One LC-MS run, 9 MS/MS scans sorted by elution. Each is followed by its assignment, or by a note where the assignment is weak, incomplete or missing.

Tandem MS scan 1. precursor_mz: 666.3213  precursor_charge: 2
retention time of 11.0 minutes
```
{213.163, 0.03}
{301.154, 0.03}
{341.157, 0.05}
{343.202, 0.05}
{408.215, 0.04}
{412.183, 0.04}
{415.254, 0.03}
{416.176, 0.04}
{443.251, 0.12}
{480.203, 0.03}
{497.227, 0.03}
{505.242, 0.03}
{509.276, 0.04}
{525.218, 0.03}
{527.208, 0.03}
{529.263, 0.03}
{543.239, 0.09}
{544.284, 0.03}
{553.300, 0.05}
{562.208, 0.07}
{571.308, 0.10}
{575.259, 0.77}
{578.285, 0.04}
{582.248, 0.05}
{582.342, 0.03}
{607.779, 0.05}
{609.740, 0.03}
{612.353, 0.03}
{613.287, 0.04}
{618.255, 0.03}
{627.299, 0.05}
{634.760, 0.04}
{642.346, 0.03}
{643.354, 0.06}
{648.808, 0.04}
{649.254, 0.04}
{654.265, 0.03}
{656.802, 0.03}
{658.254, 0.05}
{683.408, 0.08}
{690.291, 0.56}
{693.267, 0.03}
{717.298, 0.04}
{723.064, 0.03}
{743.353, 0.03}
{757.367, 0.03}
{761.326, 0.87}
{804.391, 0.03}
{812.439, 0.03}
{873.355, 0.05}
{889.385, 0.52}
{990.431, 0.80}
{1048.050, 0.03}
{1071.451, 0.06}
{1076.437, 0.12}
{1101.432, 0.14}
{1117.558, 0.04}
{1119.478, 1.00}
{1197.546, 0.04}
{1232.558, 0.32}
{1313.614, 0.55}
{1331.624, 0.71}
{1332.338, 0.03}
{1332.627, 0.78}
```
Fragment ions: y(4) = 575.259, y(5) +D = 690.291, y(6) +A = 761.326, y(7) +Q = 889.385, y(8) +T = 990.431, y(9) +E = 1119.478, y(10) +I = 1232.558, b(2) +VI = 213.163, b(4) +ET = 443.251, b(5) +Q = 571.308, b(6) +A = 642.346, b(7) +D = 757.367, y(10)-H2O²⁺ = 607.779, b(5)-H2O = 553.300, a(4) = 415.254, parent = 1331.624, int(QADP) = 412.183, int(TQAD) = 416.176, parent isotope = 1332.627
Rank 1: VIETQADPE[Methyl]C[Carbamidomethyl]R (favoured, 80%); else VIETQADPEC[Carbamidomethyl]R[Methyl] (outside chance, 10%)

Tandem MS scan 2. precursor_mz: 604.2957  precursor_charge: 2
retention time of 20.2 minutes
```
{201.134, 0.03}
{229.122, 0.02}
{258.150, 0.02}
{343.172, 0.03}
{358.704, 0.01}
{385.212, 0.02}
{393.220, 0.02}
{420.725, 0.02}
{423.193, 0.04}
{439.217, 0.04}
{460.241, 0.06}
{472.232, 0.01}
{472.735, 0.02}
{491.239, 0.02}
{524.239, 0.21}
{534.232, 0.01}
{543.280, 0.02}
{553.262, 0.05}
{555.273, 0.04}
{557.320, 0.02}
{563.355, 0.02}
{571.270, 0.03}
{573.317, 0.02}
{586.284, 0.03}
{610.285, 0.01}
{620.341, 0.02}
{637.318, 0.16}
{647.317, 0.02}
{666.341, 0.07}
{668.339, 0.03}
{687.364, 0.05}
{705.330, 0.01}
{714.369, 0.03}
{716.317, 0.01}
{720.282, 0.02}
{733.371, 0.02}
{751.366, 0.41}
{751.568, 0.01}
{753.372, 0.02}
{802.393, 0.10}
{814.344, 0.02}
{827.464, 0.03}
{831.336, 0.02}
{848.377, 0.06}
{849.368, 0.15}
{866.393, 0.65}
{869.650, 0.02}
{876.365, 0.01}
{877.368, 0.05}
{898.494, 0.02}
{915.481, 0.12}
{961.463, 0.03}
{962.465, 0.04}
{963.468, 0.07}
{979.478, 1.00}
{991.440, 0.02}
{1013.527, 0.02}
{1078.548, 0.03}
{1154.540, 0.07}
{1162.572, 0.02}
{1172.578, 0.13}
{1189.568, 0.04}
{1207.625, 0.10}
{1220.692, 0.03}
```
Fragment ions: y(3) +M[Oxidation]EK = 423.193, y(4) +T = 524.239, y(5) +L = 637.318, y(6) +N = 751.366, y(7) +D = 866.393, y(8) +L = 979.478, y(9) +V = 1078.548, b(2) +Q[Deamidated]V = 229.122, b(5) +LDN = 571.270, y(4)-CH4SO = 460.241, y(6)-CH4SO = 687.364, y(7)-CH4SO = 802.393, y(7)-H2O = 848.377, y(7)-NH3 = 849.368, y(8)-CH4SO = 915.481, y(8)-H2O = 961.463, b(4)-H2O = 439.217, b(5)-H2O = 553.262, b(6)-H2O = 666.341, a(5) = 543.280
Rank 1: Q[Deamidated]VLDNLTM[Oxidation]EK (secure, 99%)
Cleavages seen: 7 of 9

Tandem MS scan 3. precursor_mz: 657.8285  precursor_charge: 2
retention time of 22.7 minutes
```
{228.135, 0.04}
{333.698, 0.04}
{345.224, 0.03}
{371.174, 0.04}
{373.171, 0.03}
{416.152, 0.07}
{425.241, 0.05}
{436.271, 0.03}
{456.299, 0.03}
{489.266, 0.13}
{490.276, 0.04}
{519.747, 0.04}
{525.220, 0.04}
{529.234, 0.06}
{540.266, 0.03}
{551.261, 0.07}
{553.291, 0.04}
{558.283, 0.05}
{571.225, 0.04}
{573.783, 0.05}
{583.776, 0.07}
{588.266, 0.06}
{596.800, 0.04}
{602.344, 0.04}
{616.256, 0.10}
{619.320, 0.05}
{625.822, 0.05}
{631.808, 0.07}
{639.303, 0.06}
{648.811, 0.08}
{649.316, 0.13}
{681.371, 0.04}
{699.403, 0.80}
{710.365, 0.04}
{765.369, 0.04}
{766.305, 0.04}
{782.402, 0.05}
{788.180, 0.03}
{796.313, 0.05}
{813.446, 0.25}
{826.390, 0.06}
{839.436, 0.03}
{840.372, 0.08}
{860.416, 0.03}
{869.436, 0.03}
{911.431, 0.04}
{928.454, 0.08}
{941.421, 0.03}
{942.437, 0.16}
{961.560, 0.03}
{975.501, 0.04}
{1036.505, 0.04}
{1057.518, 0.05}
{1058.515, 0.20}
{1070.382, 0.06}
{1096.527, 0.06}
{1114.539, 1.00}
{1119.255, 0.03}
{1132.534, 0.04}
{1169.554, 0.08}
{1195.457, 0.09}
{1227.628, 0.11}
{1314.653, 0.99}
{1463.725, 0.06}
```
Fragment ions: y(4) = 489.266, y(5) +L = 602.344, y(6) +P = 699.403, y(7) +N = 813.446, y(9) +DQ[Deamidated] = 1057.518, y(10) +G = 1114.539, y(11) +L = 1227.628, b(4) = 373.171, b(6) +Q[Deamidated]N = 616.256, b(8) +PL = 826.390, b(9) +D = 941.421, y(10)-H2O = 1096.527, a(6) = 588.266, parent-NH3²⁺ = 649.316, parent = 1314.653, int(VQ) = 228.135, int(PLDV) = 425.241
Rank 1: SLGDQ[Deamidated]NPLDVQK (secure, 99%)
Cleavages seen: 9 of 11

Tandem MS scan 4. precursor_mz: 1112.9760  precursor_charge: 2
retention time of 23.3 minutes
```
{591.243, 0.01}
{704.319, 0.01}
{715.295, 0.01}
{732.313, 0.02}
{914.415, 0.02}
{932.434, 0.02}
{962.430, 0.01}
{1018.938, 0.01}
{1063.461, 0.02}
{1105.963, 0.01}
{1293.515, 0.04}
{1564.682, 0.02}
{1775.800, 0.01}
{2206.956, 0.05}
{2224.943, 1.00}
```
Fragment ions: y(10) = 1063.461, y(12) +DD = 1293.515, y(15) +ATV = 1564.682, y(19)²⁺ = 1018.938, b(7) = 732.313, b(9) +TV = 932.434, b(7)-NH3 = 715.295, b(9)-H2O = 914.415, parent = 2224.943
Rank 1: GMNIC[Propionamide]AATVDDGEDDNSAVEK (outside chance, 35%)

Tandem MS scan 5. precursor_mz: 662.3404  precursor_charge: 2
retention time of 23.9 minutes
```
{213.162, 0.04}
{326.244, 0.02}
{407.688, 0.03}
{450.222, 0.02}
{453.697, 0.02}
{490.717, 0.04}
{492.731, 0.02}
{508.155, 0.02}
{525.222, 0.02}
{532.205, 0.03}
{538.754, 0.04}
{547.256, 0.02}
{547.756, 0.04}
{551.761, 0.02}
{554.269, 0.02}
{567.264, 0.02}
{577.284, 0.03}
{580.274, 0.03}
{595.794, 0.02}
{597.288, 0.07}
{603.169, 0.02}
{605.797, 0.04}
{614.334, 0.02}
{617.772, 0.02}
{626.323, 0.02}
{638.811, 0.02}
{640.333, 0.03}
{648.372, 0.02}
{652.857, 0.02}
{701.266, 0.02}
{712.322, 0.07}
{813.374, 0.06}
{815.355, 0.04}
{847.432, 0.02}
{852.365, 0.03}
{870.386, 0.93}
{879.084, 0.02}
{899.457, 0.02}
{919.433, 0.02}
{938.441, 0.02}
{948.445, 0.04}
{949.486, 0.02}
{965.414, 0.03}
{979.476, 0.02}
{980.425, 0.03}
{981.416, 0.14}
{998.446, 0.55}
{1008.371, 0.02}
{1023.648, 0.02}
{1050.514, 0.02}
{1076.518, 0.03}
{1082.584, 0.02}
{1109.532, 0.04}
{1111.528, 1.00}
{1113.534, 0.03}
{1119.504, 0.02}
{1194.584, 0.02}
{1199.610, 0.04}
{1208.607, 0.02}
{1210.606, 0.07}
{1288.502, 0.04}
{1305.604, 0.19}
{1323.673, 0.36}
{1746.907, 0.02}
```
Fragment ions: y(4) = 450.222, y(5) +F = 597.288, y(6) +D = 712.322, y(7) +T = 813.374, y(8) +G = 870.386, y(9) +Q = 998.446, y(10) +L = 1111.528, y(11) +V = 1210.606, y(11)²⁺ = 605.797, b(2) +IV = 213.162, b(3) +L = 326.244, y(8)-H2O = 852.365, y(9)-H2O = 980.425, y(9)-NH3 = 981.416, y(9)-H2O²⁺ = 490.717, y(10)-H2O²⁺ = 547.256, y(10)-NH3²⁺ = 547.756
Rank 1: IVLQGTDFSTN[Deamidated]K (probable, 95%)
Cleavages seen: 8 of 11

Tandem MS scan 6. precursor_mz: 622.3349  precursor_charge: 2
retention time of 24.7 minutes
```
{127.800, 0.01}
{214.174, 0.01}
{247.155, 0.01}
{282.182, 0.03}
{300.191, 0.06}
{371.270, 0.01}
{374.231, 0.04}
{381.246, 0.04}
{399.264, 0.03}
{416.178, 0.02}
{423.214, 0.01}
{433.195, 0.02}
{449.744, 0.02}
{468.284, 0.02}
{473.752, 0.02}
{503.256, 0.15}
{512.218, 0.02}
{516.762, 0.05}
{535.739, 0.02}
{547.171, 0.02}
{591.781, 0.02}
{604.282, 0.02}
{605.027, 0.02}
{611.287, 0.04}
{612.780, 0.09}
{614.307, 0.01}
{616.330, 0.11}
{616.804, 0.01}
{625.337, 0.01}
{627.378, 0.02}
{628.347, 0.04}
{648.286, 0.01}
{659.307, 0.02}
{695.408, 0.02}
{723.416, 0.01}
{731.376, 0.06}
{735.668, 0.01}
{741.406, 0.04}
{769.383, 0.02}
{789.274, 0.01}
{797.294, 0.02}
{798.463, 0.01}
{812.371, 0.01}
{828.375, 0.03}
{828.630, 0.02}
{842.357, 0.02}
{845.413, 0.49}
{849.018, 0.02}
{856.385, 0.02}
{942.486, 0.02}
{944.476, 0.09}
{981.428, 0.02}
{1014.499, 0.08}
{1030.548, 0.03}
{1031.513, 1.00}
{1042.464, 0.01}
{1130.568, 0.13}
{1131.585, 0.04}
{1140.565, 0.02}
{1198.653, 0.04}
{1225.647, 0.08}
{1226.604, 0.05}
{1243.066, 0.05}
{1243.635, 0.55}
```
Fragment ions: y(5) = 503.256, y(6) +I = 616.330, y(7) +D = 731.376, y(8) +N = 845.413, y(8)²⁺ = 423.214, y(9) +V = 944.476, y(10) +S = 1031.513, y(11) +V = 1130.568, b(3) +LVS = 300.191, b(4) +V = 399.264, b(7) +NDI = 741.406, y(8)-NH3 = 828.375, y(10)-NH3 = 1014.499, b(3)-H2O = 282.182, b(4)-H2O = 381.246, b(7)-H2O = 723.416, int(SVND) = 416.178
Rank 1: LVSVNDIQ[Deamidated]GAAR (probable, 95%)
Cleavages seen: 7 of 11

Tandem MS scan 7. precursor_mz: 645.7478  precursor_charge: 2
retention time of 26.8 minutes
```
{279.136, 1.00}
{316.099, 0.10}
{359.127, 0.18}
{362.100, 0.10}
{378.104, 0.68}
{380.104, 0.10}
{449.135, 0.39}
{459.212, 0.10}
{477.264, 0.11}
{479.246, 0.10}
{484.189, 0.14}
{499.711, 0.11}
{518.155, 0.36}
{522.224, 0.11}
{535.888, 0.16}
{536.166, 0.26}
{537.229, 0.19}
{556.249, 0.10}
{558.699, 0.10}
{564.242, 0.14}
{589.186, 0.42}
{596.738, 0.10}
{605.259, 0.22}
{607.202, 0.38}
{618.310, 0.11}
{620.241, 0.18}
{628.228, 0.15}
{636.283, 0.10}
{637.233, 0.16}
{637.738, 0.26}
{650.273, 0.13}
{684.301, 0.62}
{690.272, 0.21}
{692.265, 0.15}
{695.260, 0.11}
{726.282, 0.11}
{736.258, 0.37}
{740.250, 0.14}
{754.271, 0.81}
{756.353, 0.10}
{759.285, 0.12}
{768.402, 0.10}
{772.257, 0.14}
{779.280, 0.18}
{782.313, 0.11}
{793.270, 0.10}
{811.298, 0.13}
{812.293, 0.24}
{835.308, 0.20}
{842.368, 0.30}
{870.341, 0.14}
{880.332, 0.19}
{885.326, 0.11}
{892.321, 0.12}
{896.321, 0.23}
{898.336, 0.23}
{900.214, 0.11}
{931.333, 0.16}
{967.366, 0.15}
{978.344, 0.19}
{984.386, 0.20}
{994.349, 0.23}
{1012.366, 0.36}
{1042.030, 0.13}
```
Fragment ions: y(2) +PY = 279.136, y(5) +GSN = 537.229, y(6) +F = 684.301, y(8) +SA = 842.368, b(3) +DDM[Oxidation] = 378.104, b(4) +A = 449.135, b(5) +S = 536.166, b(6) +A = 607.202, b(7) +F = 754.271, b(8) +G = 811.298, b(9) +S = 898.336, b(10) +N = 1012.366, b(5)-H2O = 518.155, b(6)-H2O = 589.186, b(7)-CH4SO = 690.272, b(7)-H2O = 736.258, b(8)-H2O = 793.270, b(10)-H2O = 994.349, a(7) = 726.282, parent-NH3²⁺ = 637.233
Rank 1: DDM[Oxidation]ASAFGSNPY (secure, 99%)
Cleavages seen: 8 of 11

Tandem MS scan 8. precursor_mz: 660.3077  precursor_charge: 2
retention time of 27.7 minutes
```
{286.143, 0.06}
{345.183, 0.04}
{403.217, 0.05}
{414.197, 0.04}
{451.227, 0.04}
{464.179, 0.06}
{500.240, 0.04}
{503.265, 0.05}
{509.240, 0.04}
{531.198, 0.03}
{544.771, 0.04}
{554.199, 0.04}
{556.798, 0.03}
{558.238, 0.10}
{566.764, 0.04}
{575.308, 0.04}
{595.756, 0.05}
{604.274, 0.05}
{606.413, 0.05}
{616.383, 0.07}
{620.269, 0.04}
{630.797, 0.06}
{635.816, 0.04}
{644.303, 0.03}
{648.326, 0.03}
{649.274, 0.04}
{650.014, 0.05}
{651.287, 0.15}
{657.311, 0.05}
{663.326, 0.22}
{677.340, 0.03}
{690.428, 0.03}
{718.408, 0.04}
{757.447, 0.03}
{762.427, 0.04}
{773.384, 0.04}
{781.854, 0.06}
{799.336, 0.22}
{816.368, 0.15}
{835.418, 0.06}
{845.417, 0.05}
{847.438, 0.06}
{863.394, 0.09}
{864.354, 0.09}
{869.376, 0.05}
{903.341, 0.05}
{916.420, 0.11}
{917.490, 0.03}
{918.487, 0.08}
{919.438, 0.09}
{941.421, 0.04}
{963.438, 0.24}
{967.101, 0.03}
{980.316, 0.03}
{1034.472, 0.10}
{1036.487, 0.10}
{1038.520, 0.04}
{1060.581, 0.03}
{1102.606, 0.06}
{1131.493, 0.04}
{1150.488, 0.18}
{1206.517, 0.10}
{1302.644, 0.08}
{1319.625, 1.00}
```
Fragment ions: y(3) +FER = 451.227, y(6) +H[Oxidation]PD = 816.368, y(7) +F = 963.438, y(8) +A = 1034.472, y(10) +GD = 1206.517, b(3) +LGD = 286.143, b(6) +AFH[Oxidation] = 657.311, b(8) +PD = 869.376, y(6)-NH3 = 799.336, y(9)-H2O = 1131.493, parent-H2O²⁺ = 651.287
Rank 1: LGDAFH[Oxidation]PDFER (favoured, 70%); else LGDAFHP[Oxidation]DFER (outside chance, 5%)

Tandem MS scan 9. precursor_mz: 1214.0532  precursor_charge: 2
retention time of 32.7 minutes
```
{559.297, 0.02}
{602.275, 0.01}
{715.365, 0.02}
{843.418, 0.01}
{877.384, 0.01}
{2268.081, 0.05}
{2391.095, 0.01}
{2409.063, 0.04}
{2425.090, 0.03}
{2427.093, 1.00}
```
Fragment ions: y(4) = 559.297, b(7) = 602.275, b(8) +I = 715.365, b(9) +Q = 843.418
Rank 1: SADGSAIIQSYNDNLC[Carbamidomethyl]GTPWTR as its M+1 isotope (outside chance, 25%); else SADGSAIIQSYN[Deamidated]DNLC[Carbamidomethyl]GTPWTR (outside chance, 15%); else SADGSAIIQSYNDN[Deamidated]LC[Carbamidomethyl]GTPWTR (outside chance, 15%)

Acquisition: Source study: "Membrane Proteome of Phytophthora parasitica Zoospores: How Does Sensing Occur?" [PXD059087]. Taxon: Phytophthora nicotianae. Sample conditions: material: zoospore cell body membrane fraction; time: zoospore stage; medium: V8 liquid medium, then 2% water agar for 7 days, zoospores released in water; extract: membrane-enriched (Mem-PER), SDS-PAGE gel band in-gel tryptic digest. The protease used was trypsin. Instrument for these spectra: timsTOF Pro.